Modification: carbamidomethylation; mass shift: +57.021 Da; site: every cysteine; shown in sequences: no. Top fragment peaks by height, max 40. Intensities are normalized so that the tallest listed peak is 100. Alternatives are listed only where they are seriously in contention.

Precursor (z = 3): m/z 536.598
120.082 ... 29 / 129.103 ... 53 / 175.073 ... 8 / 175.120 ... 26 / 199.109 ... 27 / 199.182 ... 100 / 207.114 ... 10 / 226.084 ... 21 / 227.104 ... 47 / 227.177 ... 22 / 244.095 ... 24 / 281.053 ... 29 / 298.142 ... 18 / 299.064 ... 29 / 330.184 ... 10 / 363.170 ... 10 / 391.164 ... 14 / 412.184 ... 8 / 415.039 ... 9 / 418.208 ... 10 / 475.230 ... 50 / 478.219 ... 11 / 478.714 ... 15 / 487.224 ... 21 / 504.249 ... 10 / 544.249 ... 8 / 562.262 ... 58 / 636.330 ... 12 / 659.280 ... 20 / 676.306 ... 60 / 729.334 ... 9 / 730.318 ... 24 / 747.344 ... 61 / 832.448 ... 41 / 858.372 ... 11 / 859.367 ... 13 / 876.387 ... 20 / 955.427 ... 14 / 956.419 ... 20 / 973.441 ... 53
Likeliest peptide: LISSSFPEANSGNER, probability 0.99
Chemical formula: C67H106N20O26 | Calculated mass: 1606.7587 Da | From protein: Tectonic-1 (TCTN1, Q2MV58) | Residues: 533-547 | Taxon: Homo sapiens | Order taken from the database: S3-F6, N13-E14
Ions assigned:
ion	m/z
F immonium	120.082
int. SS	175.073
y1	175.120
int. PE-CO	199.109
a2	199.182
int. NE-H2O	226.084
int. PE	227.104
b2	227.177
int. NE	244.095
int. PEA	298.142
int. PEAN	412.184
y3	418.208
y4	475.230
y9-H2O++	478.219
y9-NH3++	478.714
y9++	487.224
y5-H2O	544.249
y5	562.262
y6-NH3	659.280
y6	676.306
y7-H2O	729.334
y7-NH3	730.318
y7	747.344
y8-H2O	858.372
y8-NH3	859.367
y8	876.387
y9-H2O	955.427
y9-NH3	956.419
y9	973.441

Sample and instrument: Species: Homo sapiens. MS/MS fragmentation: HCD.